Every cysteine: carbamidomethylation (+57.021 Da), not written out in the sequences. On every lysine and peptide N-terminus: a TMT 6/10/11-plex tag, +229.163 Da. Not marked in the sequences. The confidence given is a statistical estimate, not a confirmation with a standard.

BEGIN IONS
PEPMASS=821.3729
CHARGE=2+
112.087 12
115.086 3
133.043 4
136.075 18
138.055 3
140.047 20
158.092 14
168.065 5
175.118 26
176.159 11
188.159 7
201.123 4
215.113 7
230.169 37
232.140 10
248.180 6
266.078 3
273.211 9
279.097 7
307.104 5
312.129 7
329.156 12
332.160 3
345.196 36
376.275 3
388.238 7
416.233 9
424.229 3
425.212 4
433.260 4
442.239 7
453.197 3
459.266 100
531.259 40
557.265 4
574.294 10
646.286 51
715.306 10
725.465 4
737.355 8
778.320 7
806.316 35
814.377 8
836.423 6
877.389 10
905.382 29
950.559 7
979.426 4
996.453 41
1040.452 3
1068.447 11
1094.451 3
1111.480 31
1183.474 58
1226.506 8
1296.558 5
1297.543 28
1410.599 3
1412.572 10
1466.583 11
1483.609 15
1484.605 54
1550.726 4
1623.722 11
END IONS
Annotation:
ion	m/z
y1	175.118
y2	232.140
y4	459.266
y5	574.294
y6	737.355
y7	836.423
y8	996.453
y9	1111.480
y10	1226.506
y11	1297.543
b1	345.196
b2	416.233
b3	531.259
b4	646.286
b5	806.316
b6	905.382
b7	1068.447
b8	1183.474
b9	1296.558
b10	1410.599
y1-17	158.092
y2-17	215.113
y3-17	329.156
y4-17	442.239
y5-17	557.265
y8-17	979.426
y9-17	1094.451
a2	388.238
a5	778.320
a6	877.389
a7	1040.452
int(YD)	279.097
immonium R-17	112.087
immonium C(cam)	133.043
immonium Y	136.075
whole tag	230.169
Sequences that fit:
1. DADDCVYDLNGR 0.99
Modifications: only the fixed ones
Elemental formula: C64[13C]4H105N18[15N]O26S
Error: +0.6 ppm
Bonds covered: 11 of 11
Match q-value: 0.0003
Source protein: RRM domain-containing protein (NEMVEDRAFT_v1g230980, A7SV28)
Location: 50-61
Species: Nematostella vectensis
Precursor neutral mass: 1640.731 Da

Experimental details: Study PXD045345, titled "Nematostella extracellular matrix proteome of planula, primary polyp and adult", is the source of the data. The sample material stems from Nematostella vectensis. Experimental condition: material: decellularized mesoglea (extracellular matrix). Enzymatic digestion was performed using trypsin. Data were collected on Q Exactive.